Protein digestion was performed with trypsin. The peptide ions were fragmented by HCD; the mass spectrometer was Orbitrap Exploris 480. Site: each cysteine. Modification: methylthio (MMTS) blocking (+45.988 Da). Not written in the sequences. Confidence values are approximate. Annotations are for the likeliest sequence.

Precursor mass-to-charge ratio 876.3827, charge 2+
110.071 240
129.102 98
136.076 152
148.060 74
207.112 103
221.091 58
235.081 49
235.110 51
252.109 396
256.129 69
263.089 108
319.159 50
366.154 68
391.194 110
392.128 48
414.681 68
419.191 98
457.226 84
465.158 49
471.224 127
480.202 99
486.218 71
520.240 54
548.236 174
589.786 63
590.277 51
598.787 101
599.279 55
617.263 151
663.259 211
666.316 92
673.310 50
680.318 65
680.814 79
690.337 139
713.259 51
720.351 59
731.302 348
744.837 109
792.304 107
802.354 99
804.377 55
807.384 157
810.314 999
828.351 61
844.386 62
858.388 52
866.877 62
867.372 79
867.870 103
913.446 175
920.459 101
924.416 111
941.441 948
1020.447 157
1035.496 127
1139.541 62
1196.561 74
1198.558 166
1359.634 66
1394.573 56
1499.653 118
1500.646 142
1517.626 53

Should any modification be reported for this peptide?
Yes - oxidation on M5.

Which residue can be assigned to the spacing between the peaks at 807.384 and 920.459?
The separation is 113.075, consistent with leucine or isoleucine (L/I) at residue mass 113.084.

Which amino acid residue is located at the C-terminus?
It is lysine (K).

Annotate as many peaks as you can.
  720.351 y(6)
  807.384 y(7)
  920.459 y(8)
  1035.496 y(9)
  1198.558 y(10)
  673.310 y(11)++
  1517.626 y(13)
  235.110 b(2)
  129.102 y(1)-H2O
  1499.653 y(13)-H2O
  1500.646 y(13)-NH3
  207.112 a(2)
  867.372 p-H2O++
  867.870 p-NH3++
  136.076 Imm-Y

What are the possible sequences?
AYGDM[Oxidation]YDLSTNTQEK, near certain, 99%

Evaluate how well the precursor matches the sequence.
The calculated m/z is 876.3751, so the error is +8.7 ppm.

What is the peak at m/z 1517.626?
The peak at m/z 1517.626 is the ion y(13), which here means the last 13 residues (GDMYDLSTNTQEK), charge 1+.